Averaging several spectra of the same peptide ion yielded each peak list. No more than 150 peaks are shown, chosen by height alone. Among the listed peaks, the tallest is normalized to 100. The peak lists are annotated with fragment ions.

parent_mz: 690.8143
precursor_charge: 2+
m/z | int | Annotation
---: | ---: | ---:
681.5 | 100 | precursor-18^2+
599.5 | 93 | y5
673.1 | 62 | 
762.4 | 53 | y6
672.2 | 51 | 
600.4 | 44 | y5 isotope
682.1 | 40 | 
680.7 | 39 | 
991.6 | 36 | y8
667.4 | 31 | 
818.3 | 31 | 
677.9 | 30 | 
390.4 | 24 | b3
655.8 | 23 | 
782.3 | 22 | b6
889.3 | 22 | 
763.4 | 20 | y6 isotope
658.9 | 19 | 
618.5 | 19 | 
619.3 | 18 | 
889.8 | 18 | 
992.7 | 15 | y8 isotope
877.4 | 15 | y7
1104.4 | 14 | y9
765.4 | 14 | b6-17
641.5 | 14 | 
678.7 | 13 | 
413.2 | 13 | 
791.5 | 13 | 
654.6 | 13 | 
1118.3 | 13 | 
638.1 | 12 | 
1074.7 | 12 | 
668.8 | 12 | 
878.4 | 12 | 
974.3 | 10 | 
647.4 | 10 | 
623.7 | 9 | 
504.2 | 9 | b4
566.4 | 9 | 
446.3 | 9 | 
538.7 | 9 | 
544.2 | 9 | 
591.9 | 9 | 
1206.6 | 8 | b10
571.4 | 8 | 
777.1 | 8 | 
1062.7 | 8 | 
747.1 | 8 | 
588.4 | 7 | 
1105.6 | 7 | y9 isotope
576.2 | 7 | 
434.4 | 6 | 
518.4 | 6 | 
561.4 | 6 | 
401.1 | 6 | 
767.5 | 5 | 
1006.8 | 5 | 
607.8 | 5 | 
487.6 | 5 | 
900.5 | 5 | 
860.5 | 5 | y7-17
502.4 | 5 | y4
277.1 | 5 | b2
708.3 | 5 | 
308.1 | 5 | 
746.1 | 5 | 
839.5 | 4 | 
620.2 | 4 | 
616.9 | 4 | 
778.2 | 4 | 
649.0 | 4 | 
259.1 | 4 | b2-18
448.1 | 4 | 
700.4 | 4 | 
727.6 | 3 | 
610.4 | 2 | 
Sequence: M[Oxidation]EINDYPQQAR
Assignment confidence: high, 99%
Mods: oxidation on M1 | Bond coverage: 7 of 10 | Protein: Pre-mRNA-processing ATP-dependent RNA helicase prp11 (prp11, Q9P7C7) | Order not shown by the fragments: M1-E2, Q8-A10

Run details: Sample organism: Schizosaccharomyces pombe. Note that fragmentation was by CID. The fragment scans are low resolution (about ±0.5 m/z).